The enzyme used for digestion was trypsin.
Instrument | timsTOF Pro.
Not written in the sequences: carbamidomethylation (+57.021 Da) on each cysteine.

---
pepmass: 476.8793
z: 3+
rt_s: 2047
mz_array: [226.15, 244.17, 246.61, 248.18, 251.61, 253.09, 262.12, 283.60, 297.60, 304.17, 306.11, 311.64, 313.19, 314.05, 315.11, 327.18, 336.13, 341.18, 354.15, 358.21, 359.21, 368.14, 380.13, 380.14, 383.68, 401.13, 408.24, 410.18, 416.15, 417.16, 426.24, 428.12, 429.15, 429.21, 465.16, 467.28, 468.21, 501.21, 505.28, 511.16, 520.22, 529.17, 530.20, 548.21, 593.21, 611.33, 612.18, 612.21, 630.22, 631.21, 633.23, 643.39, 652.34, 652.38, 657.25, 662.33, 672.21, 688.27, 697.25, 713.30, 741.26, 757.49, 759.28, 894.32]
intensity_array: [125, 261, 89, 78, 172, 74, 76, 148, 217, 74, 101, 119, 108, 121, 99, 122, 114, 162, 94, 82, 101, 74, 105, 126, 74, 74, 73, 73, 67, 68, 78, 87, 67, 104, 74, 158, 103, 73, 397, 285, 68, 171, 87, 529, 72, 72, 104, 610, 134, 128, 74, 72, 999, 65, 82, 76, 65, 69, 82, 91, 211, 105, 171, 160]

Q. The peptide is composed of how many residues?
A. The peptide has 11 residues.

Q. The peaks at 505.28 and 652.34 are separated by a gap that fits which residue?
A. The residue matching the gap of 147.06 is phenylalanine (F), residue mass 147.07.

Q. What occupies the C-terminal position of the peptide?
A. Lysine, written K.

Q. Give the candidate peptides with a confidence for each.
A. EM[Oxidation]HDTFFFNPK - 99%

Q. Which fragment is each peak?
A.
| m/z | ion |
|---|---|
| 244.17 | y2 |
| 505.28 | y4 |
| 652.34 | y5 |
| 529.17 | b4 |
| 630.22 | b5 |
| 226.15 | y2-H2O |
| 341.18 | y3-NH3 |
| 511.16 | b4-H2O |
| 612.21 | b5-H2O |
| 759.28 | b6-H2O |
| 380.14 | b6-H2O^2 |
| 501.21 | HDTF internal |